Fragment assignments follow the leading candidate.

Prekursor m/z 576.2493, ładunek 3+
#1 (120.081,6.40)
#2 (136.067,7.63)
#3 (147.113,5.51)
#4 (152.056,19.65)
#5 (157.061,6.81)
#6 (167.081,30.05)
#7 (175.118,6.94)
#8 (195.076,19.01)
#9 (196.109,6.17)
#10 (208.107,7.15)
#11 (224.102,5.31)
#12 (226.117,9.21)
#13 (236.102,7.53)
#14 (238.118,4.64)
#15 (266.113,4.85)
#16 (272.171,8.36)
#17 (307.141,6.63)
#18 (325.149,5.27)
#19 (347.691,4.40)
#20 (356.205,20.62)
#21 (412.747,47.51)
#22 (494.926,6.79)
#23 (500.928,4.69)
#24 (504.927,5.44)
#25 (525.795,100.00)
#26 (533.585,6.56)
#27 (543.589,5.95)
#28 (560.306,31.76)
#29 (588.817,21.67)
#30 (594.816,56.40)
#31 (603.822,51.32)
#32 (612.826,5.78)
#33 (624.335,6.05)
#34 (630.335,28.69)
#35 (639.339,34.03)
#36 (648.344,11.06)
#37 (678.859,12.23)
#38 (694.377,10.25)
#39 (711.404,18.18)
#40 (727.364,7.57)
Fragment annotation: 175.118 y1 +R; 272.171 y2 +P; 711.404 y5 +PWR; 356.205 y5 2+; 412.747 y6 2+ +L; 525.795 y8 2+ +PE; 694.377 y5-NH3; 347.691 y5-NH3 2+; 560.306 y9-H3PO4 2+; 603.822 y10-H3PO4 2+; 639.339 y11-H3PO4 2+; 157.061 b2-H3PO4; 325.149 b4-H3PO4; 543.589 parent-H3PO4 3+
Best match: SS[Phospho]PASS[Phospho]PELPWRPR
ID confidence: favoured
Lower-ranked matches: S[Phospho]SPASS[Phospho]PELPWRPR - outside chance
The fragments leave the site open.
Protein: Protein FAM53C (FAM53C, Q9NYF3)
Organism: Homo sapiens
Measured neutral mass: 1725.726 Da

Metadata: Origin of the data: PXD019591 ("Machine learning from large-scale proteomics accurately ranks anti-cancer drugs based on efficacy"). Organism: Homo sapiens. Recorded for this sample: material: cancer cell line. Digest: trypsin. Run on Q Exactive Plus.